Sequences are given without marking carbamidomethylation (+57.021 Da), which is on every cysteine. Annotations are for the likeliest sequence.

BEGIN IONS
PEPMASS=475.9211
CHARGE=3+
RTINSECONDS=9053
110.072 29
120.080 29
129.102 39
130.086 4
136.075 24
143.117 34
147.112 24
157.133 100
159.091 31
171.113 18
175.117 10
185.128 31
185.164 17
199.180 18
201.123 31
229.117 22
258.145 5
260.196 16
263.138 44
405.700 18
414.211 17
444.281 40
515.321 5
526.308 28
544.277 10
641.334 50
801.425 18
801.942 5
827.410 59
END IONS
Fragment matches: 110.072 -> H immonium | 159.091 -> W immonium | 175.117 -> y1 | 258.145 -> b3 | 405.700 -> y6-17(2+) | 414.211 -> y6(2+) | 526.308 -> y4 | 641.334 -> y5 | 827.410 -> y6
Candidates:
1. SGLEVIWN(deam)HITR (65%)
2. SGIEVIWN(deam)HITR (25%)
The I/L forms fit the peaks equally well.

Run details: Origin (species): Pseudomonas putida KT2440. Sample details: strain: PaW85 (KT2440 isogenic); material: whole cells; genotype: truA deletion; medium: M9 glucose + casamino acids; time: mid-log phase. Protease used: trypsin. Acquisition instrument: LTQ Orbitrap XL.